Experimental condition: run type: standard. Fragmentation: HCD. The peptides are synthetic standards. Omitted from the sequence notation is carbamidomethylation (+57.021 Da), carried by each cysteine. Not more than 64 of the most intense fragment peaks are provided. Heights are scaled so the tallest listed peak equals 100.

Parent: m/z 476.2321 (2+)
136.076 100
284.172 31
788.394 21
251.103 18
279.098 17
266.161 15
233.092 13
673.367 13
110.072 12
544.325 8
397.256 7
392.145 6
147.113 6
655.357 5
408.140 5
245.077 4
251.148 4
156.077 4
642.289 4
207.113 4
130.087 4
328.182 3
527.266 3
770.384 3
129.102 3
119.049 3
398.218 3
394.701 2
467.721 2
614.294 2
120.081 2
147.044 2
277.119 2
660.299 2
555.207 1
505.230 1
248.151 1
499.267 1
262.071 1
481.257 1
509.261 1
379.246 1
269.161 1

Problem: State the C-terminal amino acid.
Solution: The residue is lysine (K).

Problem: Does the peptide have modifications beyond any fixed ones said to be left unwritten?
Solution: Negative.

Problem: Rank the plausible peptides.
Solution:
1. YDEFIHK 99%

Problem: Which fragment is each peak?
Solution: 110.072 = imm(H) | 120.081 = imm(F) | 129.102 = y(1)-H2O | 130.087 = y(1)-NH3 | 136.076 = imm(Y) | 147.113 = y(1) | 245.077 = DE internal | 251.103 = a(2) | 251.148 = IH internal | 266.161 = y(2)-H2O | 277.119 = EF internal | 279.098 = b(2) | 284.172 = y(2) | 328.182 = y(5)-H2O^2+ | 379.246 = y(3)-H2O | 392.145 = DEF internal | 394.701 = y(6)^2+ | 397.256 = y(3) | 398.218 = FIH internal | 408.140 = b(3) | 467.721 = precursor-NH3^2+ | 505.230 = DEFI internal | 544.325 = y(4) | 555.207 = b(4) | 655.357 = y(5)-H2O | 673.367 = y(5) | 770.384 = y(6)-H2O | 788.394 = y(6)

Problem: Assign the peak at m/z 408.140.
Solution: The signal at m/z 408.140 corresponds to b(3), namely the first 3 residues (YDE), charge 1+.

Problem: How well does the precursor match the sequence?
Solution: m/z (calc) = 476.2322; error = -0.1 ppm.

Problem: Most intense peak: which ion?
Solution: The identity of the m/z 136.076 peak is imm(Y): the immonium ion of tyrosine.